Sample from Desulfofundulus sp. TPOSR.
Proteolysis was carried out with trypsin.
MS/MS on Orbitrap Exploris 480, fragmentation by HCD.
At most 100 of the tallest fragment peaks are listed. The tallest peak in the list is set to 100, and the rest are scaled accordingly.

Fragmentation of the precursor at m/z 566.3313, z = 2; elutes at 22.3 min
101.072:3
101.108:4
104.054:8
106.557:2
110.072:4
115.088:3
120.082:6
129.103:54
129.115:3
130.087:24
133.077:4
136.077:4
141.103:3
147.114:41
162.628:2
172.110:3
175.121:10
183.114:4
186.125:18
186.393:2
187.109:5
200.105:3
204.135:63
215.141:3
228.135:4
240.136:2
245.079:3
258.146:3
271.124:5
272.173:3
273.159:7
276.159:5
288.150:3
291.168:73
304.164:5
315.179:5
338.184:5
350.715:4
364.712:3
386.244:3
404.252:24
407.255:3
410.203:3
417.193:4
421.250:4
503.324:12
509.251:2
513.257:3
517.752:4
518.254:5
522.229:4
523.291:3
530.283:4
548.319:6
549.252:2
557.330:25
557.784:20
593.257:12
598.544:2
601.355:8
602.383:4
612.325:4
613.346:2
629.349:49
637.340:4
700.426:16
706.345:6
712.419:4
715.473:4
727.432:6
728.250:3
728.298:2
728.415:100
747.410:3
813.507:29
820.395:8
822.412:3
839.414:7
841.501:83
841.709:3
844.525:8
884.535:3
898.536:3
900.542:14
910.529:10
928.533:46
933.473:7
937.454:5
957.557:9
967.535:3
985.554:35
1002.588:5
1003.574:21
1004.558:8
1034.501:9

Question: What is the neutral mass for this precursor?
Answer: 1130.648 Da = 2 × (m/z − 1.00728).

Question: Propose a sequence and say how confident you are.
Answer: MRELVVLSGK [probable, 90%]

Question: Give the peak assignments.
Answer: 147.114 y1, 204.135 y2, 291.168 y3, 404.252 y4, 503.324 y5, 602.383 y6, 715.473 y7, 844.525 y8, 288.150 b2, 417.193 b3, 530.283 b4, 629.349 b5, 315.179 b5^2, 728.415 b6, 364.712 b6^2, 841.501 b7, 421.250 b7^2, 928.533 b8, 985.554 b9, 129.103 y1-H2O, 130.087 y1-NH3, 186.125 y2-H2O, 187.109 y2-NH3, 273.159 y3-H2O, 386.244 y4-H2O, 271.124 b2-NH3, 513.257 b4-NH3, 612.325 b5-NH3, 910.529 b8-H2O, 967.535 b9-H2O, 601.355 a5, 700.426 a6, 813.507 a7, 900.542 a8, 957.557 a9, 557.330 precursor-H2O^2, 240.136 int LSG-H2O, 258.146 int LSG, 101.108 Imm-K, 104.054 Imm-M, 129.115 Imm-R

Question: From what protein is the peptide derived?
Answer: (4Fe-4S)-binding protein (GFC01_16710, A0A6N7IWK0, Desulfofundulus thermobenzoicus), residues 1 to 10; the same sequence is also encoded elsewhere (other genes: 1).

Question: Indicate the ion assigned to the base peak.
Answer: m/z 728.415 corresponds to b6, i.e. the first 6 residues (MRELVV), charge 1+.